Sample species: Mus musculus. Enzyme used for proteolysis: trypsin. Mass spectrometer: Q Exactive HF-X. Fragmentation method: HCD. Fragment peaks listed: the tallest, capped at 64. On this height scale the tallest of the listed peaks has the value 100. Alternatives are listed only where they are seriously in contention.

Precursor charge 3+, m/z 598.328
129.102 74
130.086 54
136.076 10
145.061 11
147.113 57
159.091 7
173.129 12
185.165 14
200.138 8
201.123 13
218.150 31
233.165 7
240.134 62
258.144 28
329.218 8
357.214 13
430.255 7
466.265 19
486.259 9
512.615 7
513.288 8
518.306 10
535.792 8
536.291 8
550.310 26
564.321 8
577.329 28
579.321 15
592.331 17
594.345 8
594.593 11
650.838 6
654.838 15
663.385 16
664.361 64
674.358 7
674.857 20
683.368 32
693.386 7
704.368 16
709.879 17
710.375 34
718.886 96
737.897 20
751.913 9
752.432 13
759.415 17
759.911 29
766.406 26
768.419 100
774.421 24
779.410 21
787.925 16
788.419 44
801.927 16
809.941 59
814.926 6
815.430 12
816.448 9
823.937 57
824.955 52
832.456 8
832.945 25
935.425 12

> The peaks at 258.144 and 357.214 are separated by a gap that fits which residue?
The separation is 99.070, consistent with valine (V) at residue mass 99.068.

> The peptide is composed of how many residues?
16 amino acid residues.

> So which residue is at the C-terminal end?
The residue is lysine (K).

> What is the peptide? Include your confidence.
1) GSLVAPDRLRFDFTAK, 99%

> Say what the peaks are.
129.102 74 y1-H2O
130.086 54 y1-NH3
136.076 10 none
145.061 11 b2
147.113 57 y1
159.091 7 none
173.129 12 none
185.165 14 none
200.138 8 y2-H2O
201.123 13 y2-NH3
218.150 31 y2
233.165 7 none
240.134 62 b3-H2O
258.144 28 b3
329.218 8 a4
357.214 13 b4
430.255 7 none
466.265 19 y4
486.259 9 none
512.615 7 y13^3+
513.288 8 none
518.306 10 none
535.792 8 none
536.291 8 none
550.310 26 y14^3+
564.321 8 none
577.329 28 y9^2+
579.321 15 y15^3+
592.331 17 precursor-H2O^3+
594.345 8 none
594.593 11 none
650.838 6 none
654.838 15 none
663.385 16 none
664.361 64 b12^2+
674.358 7 y11-H2O^2+
674.857 20 y11-NH3^2+
683.368 32 y11^2+
693.386 7 none
704.368 16 none
709.879 17 y12-H2O^2+
710.375 34 y12-NH3^2+
718.886 96 y12^2+
737.897 20 b13^2+
751.913 9 none
752.432 13 none
759.415 17 y13-H2O^2+
759.911 29 y13-NH3^2+
766.406 26 none
768.419 100 y13^2+
774.421 24 none
779.410 21 b8-NH3
787.925 16 none
788.419 44 b14^2+
801.927 16 none
809.941 59 none
814.926 6 b15-H2O^2+
815.430 12 b15-NH3^2+
816.448 9 y14-NH3^2+
823.937 57 b15^2+
824.955 52 y14^2+
832.456 8 none
832.945 25 none
935.425 12 none